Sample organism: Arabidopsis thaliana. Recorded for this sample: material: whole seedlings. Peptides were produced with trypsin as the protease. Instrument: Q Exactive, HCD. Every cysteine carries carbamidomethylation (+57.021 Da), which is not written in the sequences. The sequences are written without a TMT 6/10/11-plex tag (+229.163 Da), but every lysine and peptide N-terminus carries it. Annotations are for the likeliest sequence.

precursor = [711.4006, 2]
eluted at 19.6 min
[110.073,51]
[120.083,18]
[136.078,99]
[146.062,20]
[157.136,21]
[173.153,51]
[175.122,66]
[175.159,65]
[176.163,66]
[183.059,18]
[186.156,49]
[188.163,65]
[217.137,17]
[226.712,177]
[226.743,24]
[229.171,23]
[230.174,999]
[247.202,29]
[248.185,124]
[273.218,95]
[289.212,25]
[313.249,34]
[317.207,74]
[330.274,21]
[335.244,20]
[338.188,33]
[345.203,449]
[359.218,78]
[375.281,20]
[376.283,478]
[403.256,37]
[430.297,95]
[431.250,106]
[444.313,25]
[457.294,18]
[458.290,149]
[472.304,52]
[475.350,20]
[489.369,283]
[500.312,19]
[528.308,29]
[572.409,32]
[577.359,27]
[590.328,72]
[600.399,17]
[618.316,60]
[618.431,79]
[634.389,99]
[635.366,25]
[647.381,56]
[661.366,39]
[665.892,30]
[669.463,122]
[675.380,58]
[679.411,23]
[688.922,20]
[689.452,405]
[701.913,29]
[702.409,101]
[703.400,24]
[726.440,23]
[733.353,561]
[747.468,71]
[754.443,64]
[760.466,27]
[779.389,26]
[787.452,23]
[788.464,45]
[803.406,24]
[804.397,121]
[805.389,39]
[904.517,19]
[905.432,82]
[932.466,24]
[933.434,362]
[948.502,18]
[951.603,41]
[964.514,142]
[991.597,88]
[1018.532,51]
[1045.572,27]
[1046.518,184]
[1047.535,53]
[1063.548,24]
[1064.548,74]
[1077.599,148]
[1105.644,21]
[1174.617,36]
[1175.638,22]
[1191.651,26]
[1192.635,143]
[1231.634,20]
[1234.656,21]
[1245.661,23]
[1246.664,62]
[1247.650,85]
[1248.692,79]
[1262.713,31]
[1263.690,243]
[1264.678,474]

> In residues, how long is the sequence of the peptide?
It contains 8 residues.

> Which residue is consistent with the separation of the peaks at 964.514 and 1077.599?
The separation is 113.085, consistent with leucine or isoleucine (L/I) at residue mass 113.084.

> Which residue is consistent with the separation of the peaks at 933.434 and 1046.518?
The gap comes to 113.084. The residue that fits is leucine or isoleucine (L/I), residue mass 113.084.

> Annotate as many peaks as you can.
| m/z | ion |
|---|---|
| 376.283 | y1 |
| 489.369 | y2 |
| 689.452 | y4 |
| 964.514 | y6 |
| 1077.599 | y7 |
| 345.203 | b1 |
| 458.290 | b2 |
| 733.353 | b4 |
| 804.397 | b5 |
| 933.434 | b6 |
| 1046.518 | b7 |
| 600.399 | y3-18 |
| 787.452 | y5-17 |
| 317.207 | a1 |
| 430.297 | a2 |
| 590.328 | a3 |
| 905.432 | a6 |
| 1018.532 | a7 |
| 230.174 | cleaved tag |
| 805.389 | b5 M+1 |
| 1047.535 | b7 M+1 |

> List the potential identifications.
DLCDAELK
Confidence: very high, 99%
Another precursor seems to contribute: ELPGQPPVK, charge 2, m/z 711.95; its peaks: b2 472.304, y2 475.350, y3 572.409, y4 669.463, b5 754.443, y7 951.603